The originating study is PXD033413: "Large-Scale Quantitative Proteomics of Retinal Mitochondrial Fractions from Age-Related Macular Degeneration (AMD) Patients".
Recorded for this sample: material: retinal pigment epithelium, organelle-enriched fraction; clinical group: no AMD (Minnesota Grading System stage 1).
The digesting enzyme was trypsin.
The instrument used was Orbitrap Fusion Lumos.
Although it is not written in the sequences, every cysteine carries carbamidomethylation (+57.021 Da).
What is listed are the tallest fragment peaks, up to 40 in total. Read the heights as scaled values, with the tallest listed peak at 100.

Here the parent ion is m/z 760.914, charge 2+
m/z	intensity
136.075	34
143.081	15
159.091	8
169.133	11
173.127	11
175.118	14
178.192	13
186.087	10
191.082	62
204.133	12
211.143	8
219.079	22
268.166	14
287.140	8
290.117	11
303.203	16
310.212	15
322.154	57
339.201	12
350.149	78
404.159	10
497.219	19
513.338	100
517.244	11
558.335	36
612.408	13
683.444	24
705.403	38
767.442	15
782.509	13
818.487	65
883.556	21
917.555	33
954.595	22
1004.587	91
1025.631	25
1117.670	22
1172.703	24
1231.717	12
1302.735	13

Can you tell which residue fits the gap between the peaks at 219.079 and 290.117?
A residue mass of 71.037, that of alanine (A), matches the observed gap of 71.038.

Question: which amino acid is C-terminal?
Arginine, symbol R.

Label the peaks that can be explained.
{"y1": 175.118, "internal-AN": 186.087, "a2": 191.082, "b2": 219.079, "b3": 290.117, "b4": 404.159, "b5": 517.244, "y5": 558.335, "y6": 705.403, "y7": 818.487, "y8": 917.555, "y9": 1004.587, "y10": 1117.670, "y11": 1231.717}

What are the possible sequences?
* SMANLSVLFGQVVR (0.99)
Likely also present: YWFAATVAVPLVGK (2+), giving y2 204.133, y3 303.203, b2 350.149, b3 497.219, y5 513.338, y6 612.408, y7 683.444, y8 782.509, y9 883.556, y10 954.595, y11 1025.631, y12 1172.703